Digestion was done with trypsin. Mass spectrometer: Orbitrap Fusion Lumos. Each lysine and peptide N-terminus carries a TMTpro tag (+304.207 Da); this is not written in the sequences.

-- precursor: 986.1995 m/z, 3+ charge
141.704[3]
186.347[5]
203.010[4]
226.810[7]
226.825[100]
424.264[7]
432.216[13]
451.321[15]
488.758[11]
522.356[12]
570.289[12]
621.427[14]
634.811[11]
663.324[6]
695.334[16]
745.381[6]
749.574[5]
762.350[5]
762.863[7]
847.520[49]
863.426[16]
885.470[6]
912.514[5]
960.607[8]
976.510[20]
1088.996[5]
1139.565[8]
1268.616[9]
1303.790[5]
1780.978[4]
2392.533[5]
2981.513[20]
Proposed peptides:
1) DQM(ox)PALYEGSEITGALLPEVAK (prob. 0.90)
PTMs: oxidation on M3 | Molecular formula: C119[13C]14H216N26[15N]4O42S | Error: +0.2 ppm | Cleavages seen: 10 of 21 | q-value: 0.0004 | Observed mass: 2955.577 Da | Order not fixed by the main ion series: D1-M3, P4-A5, G9-L16, P18-E19
Explained peaks:
141.704[3] "?"
186.347[5] "?"
203.010[4] "?"
226.810[7] "?"
226.825[100] "?"
424.264[7] "y5^2"
432.216[13] "?"
451.321[15] "y1"
488.758[11] "?"
522.356[12] "y2"
570.289[12] "?"
621.427[14] "y3"
634.811[11] "?"
663.324[6] "?"
695.334[16] "b3"
745.381[6] "?"
749.574[5] "?"
762.350[5] "?"
762.863[7] "?"
847.520[49] "y5"
863.426[16] "b5"
885.470[6] "?"
912.514[5] "b6-CH4SO"
960.607[8] "y6"
976.510[20] "b6"
1088.996[5] "?"
1139.565[8] "b7"
1268.616[9] "b8"
1303.790[5] "?"
1780.978[4] "?"
2392.533[5] "?"
2981.513[20] "?"